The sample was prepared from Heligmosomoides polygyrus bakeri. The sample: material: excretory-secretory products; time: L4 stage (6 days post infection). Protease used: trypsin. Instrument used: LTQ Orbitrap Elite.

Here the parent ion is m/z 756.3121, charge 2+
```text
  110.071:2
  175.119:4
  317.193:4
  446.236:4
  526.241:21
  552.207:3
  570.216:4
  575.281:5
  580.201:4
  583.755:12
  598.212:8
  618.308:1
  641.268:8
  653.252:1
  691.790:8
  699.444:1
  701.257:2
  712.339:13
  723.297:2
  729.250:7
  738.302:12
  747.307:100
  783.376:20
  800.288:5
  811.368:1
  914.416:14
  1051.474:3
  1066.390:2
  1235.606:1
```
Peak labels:
175.119 y1
317.193 y3
446.236 y4
575.281 y5
712.339 y6
783.376 y7
914.416 y8
1051.474 y9
526.241 y9 2+
583.755 y10 2+
641.268 y11 2+
691.790 y12 2+
598.212 b5
729.250 b6
800.288 b7
1066.390 b9
580.201 b5-H2O
570.216 a5
701.257 a6
747.307 precursor-H2O 2+
110.071 immonium H
Potential peptides:
1) ETDDHMAHEEAAR: 0.99
Modified residues: none
Calculated monoisotopic mass: 1510.6107 Da
Precursor error: -0.7 ppm
Intensity explained: 92%
Bonds covered: 11 of 12
From protein: Annexin (HPBE_LOCUS16847, A0A3P8E4E5)
Observed mass: 1510.610 Da